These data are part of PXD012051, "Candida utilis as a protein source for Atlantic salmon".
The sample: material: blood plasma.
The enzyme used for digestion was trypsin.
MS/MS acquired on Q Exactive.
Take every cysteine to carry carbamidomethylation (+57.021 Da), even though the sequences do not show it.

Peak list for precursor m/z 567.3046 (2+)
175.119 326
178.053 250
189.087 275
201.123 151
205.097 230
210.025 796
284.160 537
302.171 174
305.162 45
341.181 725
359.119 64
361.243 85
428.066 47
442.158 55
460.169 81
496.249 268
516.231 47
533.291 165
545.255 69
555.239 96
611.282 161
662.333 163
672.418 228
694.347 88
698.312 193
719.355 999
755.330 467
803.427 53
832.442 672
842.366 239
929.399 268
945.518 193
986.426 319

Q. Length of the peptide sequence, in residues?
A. 11 amino acid residues.

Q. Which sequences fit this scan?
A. TSILGEGDTIK
How sure: 0.99
Also possible: none

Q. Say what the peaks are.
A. b2 = 189.087, b3-H2O = 284.160, b3 = 302.171, int(GEGD) = 359.119, y3 = 361.243, y5 = 533.291, y6 = 662.333, y7 = 719.355, y8 = 832.442, y9 = 945.518

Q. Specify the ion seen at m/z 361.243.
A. The signal at m/z 361.243 is annotated y3: the last 3 residues (TIK), charge 1+.

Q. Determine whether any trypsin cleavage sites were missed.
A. Count: 0.

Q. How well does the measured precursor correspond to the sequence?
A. The computed m/z is 567.3061; the error is therefore -2.6 ppm.

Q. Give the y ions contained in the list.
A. y3, y5, y6, y7, y8 and y9.